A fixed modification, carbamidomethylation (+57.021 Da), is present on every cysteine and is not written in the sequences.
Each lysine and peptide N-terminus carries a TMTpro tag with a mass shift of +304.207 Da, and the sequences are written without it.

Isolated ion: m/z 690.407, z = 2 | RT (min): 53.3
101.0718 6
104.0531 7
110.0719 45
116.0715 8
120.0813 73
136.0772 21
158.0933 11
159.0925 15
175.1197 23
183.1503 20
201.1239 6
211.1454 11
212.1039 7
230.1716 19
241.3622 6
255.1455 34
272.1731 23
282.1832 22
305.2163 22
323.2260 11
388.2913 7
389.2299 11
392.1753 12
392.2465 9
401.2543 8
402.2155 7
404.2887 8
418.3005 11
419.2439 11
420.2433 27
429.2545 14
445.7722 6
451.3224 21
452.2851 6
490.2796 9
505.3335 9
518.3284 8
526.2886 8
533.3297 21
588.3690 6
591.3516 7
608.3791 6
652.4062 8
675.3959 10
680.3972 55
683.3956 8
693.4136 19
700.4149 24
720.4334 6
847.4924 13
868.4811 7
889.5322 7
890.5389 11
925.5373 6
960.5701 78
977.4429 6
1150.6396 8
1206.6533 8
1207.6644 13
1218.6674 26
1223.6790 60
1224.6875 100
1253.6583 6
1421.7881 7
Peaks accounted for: 175.1197: y_1 +R; 272.1731: y_2 +P; 419.2439: y_3 +F; 490.2796: y_4 +A; 700.4149: y_6 +PI; 847.4924: y_7 +F; 960.5701: y_8 +I; 420.2433: b_1 +D; 533.3297: b_2 +I; 680.3972: b_3 +F; 890.5389: b_5 +PI; 158.0933: y_1-NH3; 255.1455: y_2-NH3; 402.2155: y_3-NH3; 683.3956: y_6-NH3; 392.2465: a_1; 505.3335: a_2; 652.4062: a_3; 183.1503: internal-PI-CO; 211.1454: internal-PI; 282.1832: internal-PIA; 429.2545: internal-FPIA; 120.0813: imm(F); 305.2163: cleaved tag
Top candidate: DIFPIAFPR
Assignment confidence: high, 99%
Could also be: none
Chemical formula: C61[13C]7H103N13[15N]2O15
Share of listed intensity explained: 49%
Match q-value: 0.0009
Source protein: Lon protease homolog, mitochondrial (Lonp1, Q8CGK3)
Position in protein: 930-938
Protein's organism: Mus musculus
Neutral mass: 1378.799 Da

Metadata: Organism of origin: Mus musculus. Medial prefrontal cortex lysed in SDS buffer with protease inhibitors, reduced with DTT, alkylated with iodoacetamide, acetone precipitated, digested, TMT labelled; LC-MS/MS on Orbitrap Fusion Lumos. The sample: material: medial prefrontal cortex. Protein digestion was performed with trypsin. Mass spectrometer: Orbitrap Fusion Lumos.